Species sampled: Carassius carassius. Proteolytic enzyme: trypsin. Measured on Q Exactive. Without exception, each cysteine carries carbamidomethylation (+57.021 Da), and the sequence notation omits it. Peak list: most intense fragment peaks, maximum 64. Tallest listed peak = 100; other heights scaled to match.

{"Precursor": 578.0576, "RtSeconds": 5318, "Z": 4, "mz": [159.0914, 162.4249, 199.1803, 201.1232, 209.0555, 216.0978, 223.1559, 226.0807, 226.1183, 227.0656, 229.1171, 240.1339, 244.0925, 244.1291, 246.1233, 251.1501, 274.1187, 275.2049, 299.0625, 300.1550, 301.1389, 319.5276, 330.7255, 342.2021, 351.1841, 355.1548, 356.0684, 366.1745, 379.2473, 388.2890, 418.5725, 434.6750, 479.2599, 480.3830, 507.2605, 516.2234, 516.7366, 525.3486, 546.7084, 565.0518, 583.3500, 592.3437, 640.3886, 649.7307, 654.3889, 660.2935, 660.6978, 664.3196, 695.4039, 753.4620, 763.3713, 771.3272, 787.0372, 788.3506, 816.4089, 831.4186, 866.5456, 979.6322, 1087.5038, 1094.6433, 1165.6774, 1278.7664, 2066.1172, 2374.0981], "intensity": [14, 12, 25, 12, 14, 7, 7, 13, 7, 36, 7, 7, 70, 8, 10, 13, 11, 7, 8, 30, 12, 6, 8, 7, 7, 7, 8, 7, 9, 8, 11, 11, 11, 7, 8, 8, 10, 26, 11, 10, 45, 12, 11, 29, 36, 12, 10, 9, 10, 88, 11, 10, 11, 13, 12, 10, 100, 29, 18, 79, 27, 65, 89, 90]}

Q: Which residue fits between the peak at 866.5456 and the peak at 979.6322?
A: Taking the difference yields 113.0866, in agreement with leucine or isoleucine (L/I), residue mass 113.0841.

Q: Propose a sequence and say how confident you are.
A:
  DQSDKSNQQLADLLVEHLKK, probability 99%

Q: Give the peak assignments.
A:
201.1232,DL-CO internal
216.0978,a2
223.1559,HL-CO internal
226.0807,b2-H2O
227.0656,b2-NH3
229.1171,DL internal
244.0925,b2
244.1291,DK internal
251.1501,HL internal
275.2049,y2
300.1550,LAD internal
342.2021,DLL internal
366.1745,VEH internal
388.2890,y3
479.2599,LVEH internal
516.2234,b9^2
525.3486,y4
583.3500,y10^2
654.3889,y5
695.4039,y12-NH3^2
753.4620,y6
866.5456,y7
979.6322,y8
1094.6433,y9
1165.6774,y10
1278.7664,y11
2066.1172,y18

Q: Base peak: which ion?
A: m/z 866.5456 is assigned as y7, that is, the last 7 residues (LVEHLKK), charge 1+.

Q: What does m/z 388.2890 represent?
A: m/z 388.2890 is identified as y3, representing the last 3 residues (LKK), charge 1+.